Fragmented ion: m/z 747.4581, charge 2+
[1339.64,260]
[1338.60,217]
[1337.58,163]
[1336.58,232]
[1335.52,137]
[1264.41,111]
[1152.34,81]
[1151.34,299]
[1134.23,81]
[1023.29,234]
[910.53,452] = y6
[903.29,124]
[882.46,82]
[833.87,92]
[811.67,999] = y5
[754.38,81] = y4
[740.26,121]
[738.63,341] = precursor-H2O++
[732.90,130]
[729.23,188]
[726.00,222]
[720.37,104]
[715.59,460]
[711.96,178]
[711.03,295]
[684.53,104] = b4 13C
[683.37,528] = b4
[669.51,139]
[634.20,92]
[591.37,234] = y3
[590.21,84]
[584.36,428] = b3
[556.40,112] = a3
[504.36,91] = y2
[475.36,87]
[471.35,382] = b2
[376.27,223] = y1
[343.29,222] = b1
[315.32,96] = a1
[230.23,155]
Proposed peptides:
* (+229.16)-IQLVGYSQK(+229.16) 99%
Molecular formula: C63[13C]8H118N14[15N]2O18
Precursor error: -0.2 ppm
Species: Homo sapiens
Measured neutral mass: 1492.902 Da

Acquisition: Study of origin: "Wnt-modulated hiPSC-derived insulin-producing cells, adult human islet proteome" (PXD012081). The biological material was derived from Homo sapiens. Experimental condition: run type: fraction series; material: hiPSC-derived pancreatic endocrine cells and adult pancreatic islets (mixed in TMT pool); extract: basic pH reversed-phase peptide fraction. Protein cleavage by trypsin. Run on Orbitrap Fusion, fragmented with CID. MS2 resolution: low (0.5 m/z tolerance).